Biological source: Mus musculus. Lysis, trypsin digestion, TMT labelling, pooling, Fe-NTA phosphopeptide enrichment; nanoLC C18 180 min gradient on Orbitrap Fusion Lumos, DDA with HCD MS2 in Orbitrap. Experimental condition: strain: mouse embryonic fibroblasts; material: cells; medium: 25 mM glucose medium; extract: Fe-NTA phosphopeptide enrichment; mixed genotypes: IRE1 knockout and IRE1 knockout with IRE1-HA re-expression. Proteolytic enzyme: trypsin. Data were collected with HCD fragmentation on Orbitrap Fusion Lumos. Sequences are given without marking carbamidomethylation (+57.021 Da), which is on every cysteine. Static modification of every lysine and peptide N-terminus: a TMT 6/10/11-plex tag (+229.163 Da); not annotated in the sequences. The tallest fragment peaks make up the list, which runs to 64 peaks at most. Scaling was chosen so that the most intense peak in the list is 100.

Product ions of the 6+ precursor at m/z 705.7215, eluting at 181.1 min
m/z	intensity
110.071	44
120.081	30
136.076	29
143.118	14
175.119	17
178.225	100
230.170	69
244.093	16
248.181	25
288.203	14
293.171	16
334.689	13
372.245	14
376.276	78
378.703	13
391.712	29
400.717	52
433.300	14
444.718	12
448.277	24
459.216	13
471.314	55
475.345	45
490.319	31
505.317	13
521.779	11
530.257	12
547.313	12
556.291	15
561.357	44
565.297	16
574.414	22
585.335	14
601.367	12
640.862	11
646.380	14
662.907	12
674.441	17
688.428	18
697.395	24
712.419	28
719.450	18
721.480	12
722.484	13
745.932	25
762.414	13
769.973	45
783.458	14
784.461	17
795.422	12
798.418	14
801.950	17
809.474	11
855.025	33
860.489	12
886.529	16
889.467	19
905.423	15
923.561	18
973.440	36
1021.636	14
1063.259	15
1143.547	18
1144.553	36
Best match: FAHTNIESLVKEYDDNGEGITIFRPLHLANK (90%)
PTMs: only the fixed ones | Calculated mass: 4228.2889 Da | Matched intensity: 46% | Source protein: Protein disulfide-isomerase A3 (Pdia3, P27773) | Location: 184-214 | Taxon: Mus musculus | Residues whose order the peaks leave open: F1-A2, T4-N5, I6-E7, L9-E18, G19-I20, F23-R24, P25-H27
Annotated peaks:
* 376.276 = y1
* 230.170 = cleaved tag
* 400.717 = b5^2
* 769.973 = y11^2
* 561.357 = y3
* 110.071 = imm H
* 855.025 = y13^2
* 490.319 = y2
* 120.081 = imm F
* 391.712 = b5-H2O^2
* 136.076 = imm Y
* 448.277 = b2
* 719.450 = y10^2
* 674.441 = y4
* 565.297 = b8^2
* 293.171 = b3^2
* 244.093 = int. GEG
* 556.291 = b8-H2O^2
* 1063.259 = y24^3
* 1021.636 = y7
* 585.335 = b3
* 334.689 = b4-H2O^2
* 662.907 = y9^2
* 521.779 = b7^2